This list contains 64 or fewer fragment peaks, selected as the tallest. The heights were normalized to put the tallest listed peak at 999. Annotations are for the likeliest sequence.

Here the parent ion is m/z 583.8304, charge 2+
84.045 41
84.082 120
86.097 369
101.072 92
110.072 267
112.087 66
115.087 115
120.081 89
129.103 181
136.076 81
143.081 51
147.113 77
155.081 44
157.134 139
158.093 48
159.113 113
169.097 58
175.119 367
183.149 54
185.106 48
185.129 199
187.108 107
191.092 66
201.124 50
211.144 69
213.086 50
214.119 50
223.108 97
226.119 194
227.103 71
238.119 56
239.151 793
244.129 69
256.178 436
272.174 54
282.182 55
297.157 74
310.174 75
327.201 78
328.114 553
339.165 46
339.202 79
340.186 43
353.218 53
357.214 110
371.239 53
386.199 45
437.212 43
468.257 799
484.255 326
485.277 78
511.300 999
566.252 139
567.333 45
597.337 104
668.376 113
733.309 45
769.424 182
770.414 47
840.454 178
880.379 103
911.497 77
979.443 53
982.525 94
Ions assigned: 175.119 -> y1 +R, 484.255 -> y4 +PPD, 597.337 -> y5 +L, 668.376 -> y6 +A, 769.424 -> y7 +T, 840.454 -> y8 +A, 911.497 -> y9 +A, 982.525 -> y10 +A, 185.129 -> b2 +LA, 327.201 -> b4 +AA, 158.093 -> y1-NH3, 157.134 -> a2, 214.119 -> int AAA, 226.119 -> int AAT-H2O, 244.129 -> int AAT, 282.182 -> int ALP, 357.214 -> int ATAL, 86.097 -> immonium L/I, 112.087 -> immonium R-NH3
Candidate: LAAAATALPPDR, 99%
Mods: none; Theoretical neutral mass: 1165.6455 Da; Precursor mass error: +0.6 ppm; Matched intensity: 30%; Source protein: Trehalose-phosphate synthase (otsA, A0ABY3Z2D3); Location: 464-475

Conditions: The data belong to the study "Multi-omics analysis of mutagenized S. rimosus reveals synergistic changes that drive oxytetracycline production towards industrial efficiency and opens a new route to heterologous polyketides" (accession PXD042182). Biological source: Streptomyces rimosus subsp. rimosus. Sample details: material: cells. The digestion used trypsin. Acquisition was done on Q Exactive HF. Processing: isotope clusters collapsed and converted to charge 1; other peaks left as measured.